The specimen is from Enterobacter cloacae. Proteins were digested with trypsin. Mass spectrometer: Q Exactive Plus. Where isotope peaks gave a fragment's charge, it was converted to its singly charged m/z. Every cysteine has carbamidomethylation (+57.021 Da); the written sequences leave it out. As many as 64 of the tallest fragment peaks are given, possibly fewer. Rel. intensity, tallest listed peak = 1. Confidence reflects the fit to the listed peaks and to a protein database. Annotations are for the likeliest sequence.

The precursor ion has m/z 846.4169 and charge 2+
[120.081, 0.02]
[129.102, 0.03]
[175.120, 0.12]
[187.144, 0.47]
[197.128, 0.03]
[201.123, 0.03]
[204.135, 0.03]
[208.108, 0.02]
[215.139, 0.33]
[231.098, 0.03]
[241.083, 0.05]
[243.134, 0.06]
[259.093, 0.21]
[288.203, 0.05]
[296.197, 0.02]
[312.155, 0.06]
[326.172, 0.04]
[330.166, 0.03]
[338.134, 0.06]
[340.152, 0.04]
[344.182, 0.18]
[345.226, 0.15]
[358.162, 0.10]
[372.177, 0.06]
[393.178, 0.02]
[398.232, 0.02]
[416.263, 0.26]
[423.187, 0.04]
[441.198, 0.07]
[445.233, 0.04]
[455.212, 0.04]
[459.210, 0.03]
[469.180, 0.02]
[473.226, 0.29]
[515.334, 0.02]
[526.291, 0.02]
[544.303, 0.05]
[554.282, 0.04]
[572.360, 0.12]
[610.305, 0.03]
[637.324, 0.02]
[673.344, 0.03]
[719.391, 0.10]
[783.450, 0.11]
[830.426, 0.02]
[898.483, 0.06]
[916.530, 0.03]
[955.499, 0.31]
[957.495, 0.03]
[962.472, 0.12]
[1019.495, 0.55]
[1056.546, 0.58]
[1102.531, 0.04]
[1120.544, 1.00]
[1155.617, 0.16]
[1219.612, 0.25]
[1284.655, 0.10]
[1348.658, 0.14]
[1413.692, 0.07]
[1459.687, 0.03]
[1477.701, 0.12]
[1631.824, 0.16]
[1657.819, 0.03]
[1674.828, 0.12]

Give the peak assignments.
mz,ion
175.120,y1 +R
288.203,y2 +L
345.226,y3 +G
416.263,y4 +A
515.334,y5 +V
719.391,y7 +M[+15.9949]G
962.472,y9 +DQ
1019.495,y10 +G
1120.544,y11 +T
1219.612,y12 +V
610.305,y12(2+)
1348.658,y13 +E
1477.701,y14 +E
215.139,b2 +TL
344.182,b3 +E
473.226,b4 +E
673.344,b6 +VT
783.450,y8-CH4SO
830.426,y8-NH3
898.483,y9-CH4SO
955.499,y10-CH4SO
1056.546,y11-CH4SO
1102.531,y11-H2O
1155.617,y12-CH4SO
1284.655,y13-CH4SO
1413.692,y14-CH4SO
1459.687,y14-H2O
197.128,b2-H2O
326.172,b3-H2O
455.212,b4-H2O
554.282,b5-H2O
187.144,a2
445.233,a4
201.123,int VT
231.098,int EE-CO
241.083,int EE-H2O
243.134,int LE
259.093,int EE
312.155,int EVT-H2O
330.166,int EVT
340.152,int EEV-H2O
358.162,int EEV
372.177,int LEE
459.210,int EEVT

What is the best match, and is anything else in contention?
TLEEVTGDQM[+15.9949]GVAGLR
Confidence: 99%

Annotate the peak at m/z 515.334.
The peak at m/z 515.334 belongs to y5, i.e. the last 5 residues (VAGLR), charge 1+.

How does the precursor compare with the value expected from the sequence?
Theoretical m/z = 846.4171, thus error = -0.2 ppm.